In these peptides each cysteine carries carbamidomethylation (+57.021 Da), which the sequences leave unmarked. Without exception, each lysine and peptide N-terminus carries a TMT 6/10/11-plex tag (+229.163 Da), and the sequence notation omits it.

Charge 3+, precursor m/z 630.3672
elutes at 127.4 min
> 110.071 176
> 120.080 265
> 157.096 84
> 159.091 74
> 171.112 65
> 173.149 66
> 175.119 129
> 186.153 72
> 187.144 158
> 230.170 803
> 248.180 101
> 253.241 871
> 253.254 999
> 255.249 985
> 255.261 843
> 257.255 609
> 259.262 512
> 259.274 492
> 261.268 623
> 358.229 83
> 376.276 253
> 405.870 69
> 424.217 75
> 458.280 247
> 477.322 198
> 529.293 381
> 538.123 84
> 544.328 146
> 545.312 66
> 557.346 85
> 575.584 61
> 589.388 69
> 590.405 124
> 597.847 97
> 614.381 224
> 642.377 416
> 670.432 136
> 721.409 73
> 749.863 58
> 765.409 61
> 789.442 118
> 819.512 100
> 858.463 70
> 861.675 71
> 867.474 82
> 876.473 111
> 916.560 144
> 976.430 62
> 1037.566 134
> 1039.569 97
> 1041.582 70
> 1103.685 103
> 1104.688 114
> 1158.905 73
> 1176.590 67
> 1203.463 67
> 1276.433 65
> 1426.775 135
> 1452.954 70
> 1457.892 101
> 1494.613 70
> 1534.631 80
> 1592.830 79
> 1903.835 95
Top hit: QGGGLFSPPTQLTK (99%)
Formula: C80[13C]8H143N19[15N]2O24 | Calculated mass: 1888.0824 Da | Share of listed intensity explained: 25% | Bond coverage: 10 of 13 | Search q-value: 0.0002 | From protein: Calcium load-activated calcium channel (MGAL_10B007166, A0A8B6GC52) | Order not shown by the fragments: T10-Q11
Peak labels: 120.080 (F immonium); 230.170 (tag ion); 358.229 (b1); 376.276 (y1); 477.322 (y2); 529.293 (b4); 590.405 (y3); 614.381 (a5); 642.377 (b5); 789.442 (b6); 819.512 (y5); 858.463 (b7-H2O); 876.473 (b7); 916.560 (y6)

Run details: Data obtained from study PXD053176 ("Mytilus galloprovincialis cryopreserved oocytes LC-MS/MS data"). Organism: Mytilus galloprovincialis. Digested with trypsin. The spectra were recorded on LTQ Orbitrap Elite.